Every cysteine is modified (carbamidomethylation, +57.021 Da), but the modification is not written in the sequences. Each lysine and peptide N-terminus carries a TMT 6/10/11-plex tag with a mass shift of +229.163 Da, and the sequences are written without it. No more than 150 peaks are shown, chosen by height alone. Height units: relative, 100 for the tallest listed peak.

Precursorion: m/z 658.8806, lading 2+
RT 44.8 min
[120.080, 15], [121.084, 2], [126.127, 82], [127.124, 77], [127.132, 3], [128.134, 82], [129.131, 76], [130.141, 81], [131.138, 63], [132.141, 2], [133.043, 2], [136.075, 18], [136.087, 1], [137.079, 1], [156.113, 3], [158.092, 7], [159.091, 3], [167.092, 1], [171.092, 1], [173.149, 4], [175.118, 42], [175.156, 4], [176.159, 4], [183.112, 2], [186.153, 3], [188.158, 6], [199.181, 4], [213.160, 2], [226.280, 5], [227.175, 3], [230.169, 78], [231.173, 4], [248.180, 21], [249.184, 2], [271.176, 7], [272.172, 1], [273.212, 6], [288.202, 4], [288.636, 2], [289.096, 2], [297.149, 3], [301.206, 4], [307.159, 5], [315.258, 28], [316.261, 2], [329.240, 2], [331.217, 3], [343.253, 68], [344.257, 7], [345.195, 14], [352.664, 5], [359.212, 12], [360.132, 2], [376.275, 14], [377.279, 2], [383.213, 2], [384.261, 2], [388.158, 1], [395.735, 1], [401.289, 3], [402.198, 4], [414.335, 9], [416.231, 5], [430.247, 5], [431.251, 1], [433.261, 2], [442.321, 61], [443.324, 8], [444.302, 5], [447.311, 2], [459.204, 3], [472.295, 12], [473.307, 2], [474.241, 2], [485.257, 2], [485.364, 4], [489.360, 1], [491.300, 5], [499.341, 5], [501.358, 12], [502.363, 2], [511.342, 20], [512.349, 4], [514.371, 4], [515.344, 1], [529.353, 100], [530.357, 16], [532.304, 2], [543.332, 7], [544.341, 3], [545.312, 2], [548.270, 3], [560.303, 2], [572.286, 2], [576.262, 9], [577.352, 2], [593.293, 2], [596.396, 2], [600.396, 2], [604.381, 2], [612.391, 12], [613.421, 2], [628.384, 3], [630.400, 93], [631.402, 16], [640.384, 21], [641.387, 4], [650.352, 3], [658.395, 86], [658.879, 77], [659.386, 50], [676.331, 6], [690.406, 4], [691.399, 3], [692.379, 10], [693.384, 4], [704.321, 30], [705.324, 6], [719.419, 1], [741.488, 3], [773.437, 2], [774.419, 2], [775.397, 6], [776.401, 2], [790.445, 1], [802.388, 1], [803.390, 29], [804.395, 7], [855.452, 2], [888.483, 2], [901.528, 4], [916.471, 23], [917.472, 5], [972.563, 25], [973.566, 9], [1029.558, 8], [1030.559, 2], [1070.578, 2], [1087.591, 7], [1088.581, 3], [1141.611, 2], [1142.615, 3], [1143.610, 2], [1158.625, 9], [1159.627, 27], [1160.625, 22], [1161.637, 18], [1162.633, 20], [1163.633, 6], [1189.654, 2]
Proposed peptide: DACQVLLLR - 0.99
Elemental formula: C54[13C]4H102N15[15N]O16S
Calculated mass: 1315.7485 Da
Precursor mass error: -1.4 ppm
Share of listed intensity explained: 49%
Backbone bonds with an ion: 8 of 8
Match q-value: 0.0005
Observed mass: 1315.747 Da
Order taken from the database: none
Assignments: 175.118 = y1 | 288.202 = y2 | 401.289 = y3 | 514.371 = y4 | 741.488 = y6 | 901.528 = y7 | 972.563 = y8 | 345.195 = b1 | 416.231 = b2 | 576.262 = b3 | 704.321 = b4 | 803.390 = b5 | 916.471 = b6 | 1029.558 = b7 | 158.092 = y1-NH3 | 271.176 = y2-NH3 | 384.261 = y3-NH3 | 548.270 = a3 | 775.397 = a5 | 888.483 = a6 | 658.879 = precursor++ | 360.132 = internal ACQ | 459.204 = internal ACQV | 133.043 = imm C(cam) | 230.169 = intact tag | 126.127 = reporter ion | 127.124 = reporter ion | 127.132 = reporter ion | 128.134 = reporter ion | 129.131 = reporter ion | 130.141 = reporter ion | 131.138 = reporter ion | 132.141 = reporter ion isotope | 231.173 = intact tag isotope | 659.386 = precursor++ isotope | 705.324 = b4 isotope | 776.401 = a5 isotope | 804.395 = b5 isotope | 917.472 = b6 isotope | 973.566 = y8 isotope | 1030.559 = b7 isotope

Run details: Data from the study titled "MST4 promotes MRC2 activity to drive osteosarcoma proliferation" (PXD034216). The specimen is from Homo sapiens. For digestion, trypsin was used. Acquisition: HCD on Orbitrap Fusion.